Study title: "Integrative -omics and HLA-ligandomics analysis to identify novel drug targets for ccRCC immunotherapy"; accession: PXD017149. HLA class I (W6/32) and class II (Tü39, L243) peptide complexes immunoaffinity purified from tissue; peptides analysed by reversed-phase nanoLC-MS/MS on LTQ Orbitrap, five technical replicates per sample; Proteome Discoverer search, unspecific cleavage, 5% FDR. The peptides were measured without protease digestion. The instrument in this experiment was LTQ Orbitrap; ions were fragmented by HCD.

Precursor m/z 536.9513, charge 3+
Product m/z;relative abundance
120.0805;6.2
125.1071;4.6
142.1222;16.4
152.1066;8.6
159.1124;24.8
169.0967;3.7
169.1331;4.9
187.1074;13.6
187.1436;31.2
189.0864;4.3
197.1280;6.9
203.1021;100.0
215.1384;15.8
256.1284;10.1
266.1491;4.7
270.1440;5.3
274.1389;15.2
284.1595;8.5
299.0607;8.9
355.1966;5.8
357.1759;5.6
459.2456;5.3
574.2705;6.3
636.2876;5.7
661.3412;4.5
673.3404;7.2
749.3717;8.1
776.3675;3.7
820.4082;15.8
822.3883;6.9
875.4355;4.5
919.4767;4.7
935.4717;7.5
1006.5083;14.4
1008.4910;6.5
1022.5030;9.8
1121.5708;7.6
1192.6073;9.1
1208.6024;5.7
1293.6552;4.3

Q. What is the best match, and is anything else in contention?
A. LTSVSVFVDHHLAPS - 99%

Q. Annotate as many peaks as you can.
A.
120.08,imm. F
159.11,int. SV-CO
169.10,int. AP
187.11,int. SV
187.14,a2
189.09,int. TS
197.13,b2-H2O
203.10,y2
215.14,b2
256.13,y3-H2O
274.14,y3
284.16,b3-H2O
459.25,int. HHLA
661.34,y6
776.37,y7
875.44,y8
1022.50,y9
1121.57,y10
1208.60,y11

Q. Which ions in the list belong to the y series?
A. y2, y3, y6, y7, y8, y9, y10 and y11.

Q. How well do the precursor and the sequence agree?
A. The theoretical value, m/z 536.9509, yields a relative error of +0.8 ppm.

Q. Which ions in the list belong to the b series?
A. b2.